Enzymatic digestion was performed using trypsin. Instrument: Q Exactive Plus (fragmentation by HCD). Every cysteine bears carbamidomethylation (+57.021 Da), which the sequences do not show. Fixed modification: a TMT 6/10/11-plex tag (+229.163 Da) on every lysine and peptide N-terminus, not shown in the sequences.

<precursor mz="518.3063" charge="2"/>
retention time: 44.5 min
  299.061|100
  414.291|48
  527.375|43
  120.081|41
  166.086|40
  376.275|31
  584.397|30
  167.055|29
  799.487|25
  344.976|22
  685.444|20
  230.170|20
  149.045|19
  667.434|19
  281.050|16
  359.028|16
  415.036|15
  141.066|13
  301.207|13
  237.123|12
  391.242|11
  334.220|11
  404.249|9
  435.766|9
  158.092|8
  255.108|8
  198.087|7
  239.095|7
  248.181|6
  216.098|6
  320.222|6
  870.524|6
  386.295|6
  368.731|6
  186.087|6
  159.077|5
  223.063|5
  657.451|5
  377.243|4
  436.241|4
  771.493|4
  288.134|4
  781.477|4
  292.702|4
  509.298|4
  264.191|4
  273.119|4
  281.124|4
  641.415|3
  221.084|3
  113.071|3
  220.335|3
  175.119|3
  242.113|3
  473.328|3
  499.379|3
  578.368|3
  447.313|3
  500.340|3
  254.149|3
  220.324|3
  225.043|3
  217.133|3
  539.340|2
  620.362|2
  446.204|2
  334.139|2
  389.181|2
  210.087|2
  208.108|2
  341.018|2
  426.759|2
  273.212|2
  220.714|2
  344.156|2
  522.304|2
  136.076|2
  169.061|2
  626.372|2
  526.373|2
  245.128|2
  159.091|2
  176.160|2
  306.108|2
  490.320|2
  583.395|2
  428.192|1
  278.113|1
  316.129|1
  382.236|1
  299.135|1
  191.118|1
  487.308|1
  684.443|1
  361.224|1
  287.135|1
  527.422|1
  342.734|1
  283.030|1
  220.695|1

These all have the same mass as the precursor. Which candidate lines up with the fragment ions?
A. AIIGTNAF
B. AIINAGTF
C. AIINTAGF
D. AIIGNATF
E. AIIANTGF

Option A.

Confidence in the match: 99%
Peak annotations: 414.291 b2; 527.375 b3; 120.081 imm F; 166.086 y1; 584.397 b4; 799.487 b6; 685.444 b5; 230.170 whole tag; 667.434 b5-H2O; 301.207 b1; 237.123 y2; 255.108 int. GTN-H2O; 870.524 b7; 386.295 a2; 657.451 a5; 771.493 a6; 781.477 b6-H2O; 509.298 prec-H2O++; 273.119 int. GTN; 499.379 a3; 334.139 y3-NH3; 273.212 a1; 344.156 int. GTNA; 287.135 int. TNA